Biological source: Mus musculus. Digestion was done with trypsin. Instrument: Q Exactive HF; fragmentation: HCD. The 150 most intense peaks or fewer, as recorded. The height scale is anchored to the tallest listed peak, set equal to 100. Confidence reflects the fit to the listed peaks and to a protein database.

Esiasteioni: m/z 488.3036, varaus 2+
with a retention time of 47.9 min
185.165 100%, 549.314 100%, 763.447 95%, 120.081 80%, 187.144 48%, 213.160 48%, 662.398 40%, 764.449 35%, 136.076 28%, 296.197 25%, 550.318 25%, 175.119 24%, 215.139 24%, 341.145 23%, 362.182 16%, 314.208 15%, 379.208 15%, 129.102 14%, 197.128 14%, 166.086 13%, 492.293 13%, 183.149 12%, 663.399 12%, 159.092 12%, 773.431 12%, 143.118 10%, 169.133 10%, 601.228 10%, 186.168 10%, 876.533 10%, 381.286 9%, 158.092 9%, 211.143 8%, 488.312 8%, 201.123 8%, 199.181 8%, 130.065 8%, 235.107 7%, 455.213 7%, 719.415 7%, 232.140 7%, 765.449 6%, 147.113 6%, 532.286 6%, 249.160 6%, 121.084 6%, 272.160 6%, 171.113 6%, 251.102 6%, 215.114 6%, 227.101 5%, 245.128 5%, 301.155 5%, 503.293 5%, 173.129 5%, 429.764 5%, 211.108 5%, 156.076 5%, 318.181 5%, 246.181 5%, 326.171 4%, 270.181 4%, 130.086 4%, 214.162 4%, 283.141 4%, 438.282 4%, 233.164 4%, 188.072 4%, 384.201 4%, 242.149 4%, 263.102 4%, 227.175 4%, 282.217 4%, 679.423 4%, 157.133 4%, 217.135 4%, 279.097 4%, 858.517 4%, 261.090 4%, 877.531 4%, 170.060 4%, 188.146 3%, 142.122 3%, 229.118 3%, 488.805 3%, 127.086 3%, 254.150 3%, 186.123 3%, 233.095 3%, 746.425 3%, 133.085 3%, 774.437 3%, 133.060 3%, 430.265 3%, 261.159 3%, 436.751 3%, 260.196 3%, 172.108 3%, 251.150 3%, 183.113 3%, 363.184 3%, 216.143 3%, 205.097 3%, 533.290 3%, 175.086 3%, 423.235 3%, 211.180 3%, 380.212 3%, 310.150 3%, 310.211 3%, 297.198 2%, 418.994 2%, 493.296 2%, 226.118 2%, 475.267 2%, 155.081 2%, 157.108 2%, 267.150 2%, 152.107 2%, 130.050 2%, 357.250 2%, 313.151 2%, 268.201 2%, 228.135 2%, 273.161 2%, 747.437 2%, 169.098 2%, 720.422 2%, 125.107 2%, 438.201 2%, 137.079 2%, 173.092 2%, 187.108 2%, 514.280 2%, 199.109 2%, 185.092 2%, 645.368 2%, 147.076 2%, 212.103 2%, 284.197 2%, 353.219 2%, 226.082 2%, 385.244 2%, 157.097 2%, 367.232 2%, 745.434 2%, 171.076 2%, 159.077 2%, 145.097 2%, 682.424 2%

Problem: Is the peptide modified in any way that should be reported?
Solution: No reportable modification.

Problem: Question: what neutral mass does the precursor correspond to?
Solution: Applying (m/z − 1.00728) × 2 yields 974.593 Da.

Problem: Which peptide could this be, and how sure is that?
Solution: VLTIGLFGR
Confidence: 99%

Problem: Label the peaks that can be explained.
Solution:
y1+ 175.12
y2+ 232.14
y3+ 379.21
y4+ 492.29
y5+ 549.31
y6+ 662.40
y7+ 763.45
y8+ 876.53
b2+ 213.16
b3+ 314.21
y1-H2O+ 157.11
y1-NH3+ 158.09
y2-NH3+ 215.11
y3-NH3+ 362.18
y4-NH3+ 475.27
y5-NH3+ 532.29
y6-NH3+ 645.37
y7-H2O+ 745.43
y7-NH3+ 746.43
y8-H2O+ 858.52
y8-H2O++ 429.76
b3-H2O+ 296.20
a2+ 185.17
internal IG-CO 143.12
internal IG 171.11
internal LT-CO 187.14
internal LT-H2O 197.13
internal FG 205.10
internal LT 215.14
internal LF-CO 233.16
internal TIG-H2O 254.15
internal LF 261.16
internal TIG 272.16
internal IGL 284.20
internal GLF 318.18
internal LTIG 385.24
imm. F 120.08
imm. F 13C 121.08
a2+ 13C 186.17
internal LT-CO 13C 188.15
b2+ 13C 214.16
internal LT 13C 216.14
internal TIG 13C 273.16
b3-H2O+ 13C 297.20
y3-NH3+ 13C 363.18
y3+ 13C 380.21
y8-H2O++ 13C 430.27
y4+ 13C 493.30
y5-NH3+ 13C 533.29
y5+ 13C 550.32
y6+ 13C 663.40
y7+ 13C 764.45
y7+ 13C2 765.45
y8+ 13C 877.53

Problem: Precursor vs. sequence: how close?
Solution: The m/z calculates to 488.3029, so the error is +1.4 ppm.

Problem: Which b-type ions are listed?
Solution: b2 and b3.